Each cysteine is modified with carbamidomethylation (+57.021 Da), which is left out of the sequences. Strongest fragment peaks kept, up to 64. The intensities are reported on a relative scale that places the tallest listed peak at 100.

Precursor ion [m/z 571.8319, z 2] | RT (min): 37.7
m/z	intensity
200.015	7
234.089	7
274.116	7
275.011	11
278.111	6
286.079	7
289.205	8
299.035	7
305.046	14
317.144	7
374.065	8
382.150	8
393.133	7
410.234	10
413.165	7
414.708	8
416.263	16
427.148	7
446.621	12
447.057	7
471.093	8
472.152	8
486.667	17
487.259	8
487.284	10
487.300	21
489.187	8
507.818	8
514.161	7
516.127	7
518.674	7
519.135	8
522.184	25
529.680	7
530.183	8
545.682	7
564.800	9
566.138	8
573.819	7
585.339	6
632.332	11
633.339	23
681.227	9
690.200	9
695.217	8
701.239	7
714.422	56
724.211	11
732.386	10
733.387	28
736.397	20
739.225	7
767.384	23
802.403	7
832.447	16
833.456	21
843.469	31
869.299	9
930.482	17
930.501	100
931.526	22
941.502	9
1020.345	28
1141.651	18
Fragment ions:
y4: 416.263
y5: 487.300
y8: 714.422
y9: 843.469
y10: 930.501
Ranking:
#1 IVSEGAVAAGIR | 90%
Mods: none | Theoretical neutral mass: 1141.6455 Da | Precursor mass error: +3.3 ppm | Share of listed intensity explained: 26% | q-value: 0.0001 | Organism: Flavobacterium johnsoniae

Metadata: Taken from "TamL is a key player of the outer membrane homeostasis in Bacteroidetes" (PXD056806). Organism of origin: Flavobacterium johnsoniae. Sample details: medium: CYE medium. Cleavage enzyme: trypsin. Instrument | timsTOF Pro.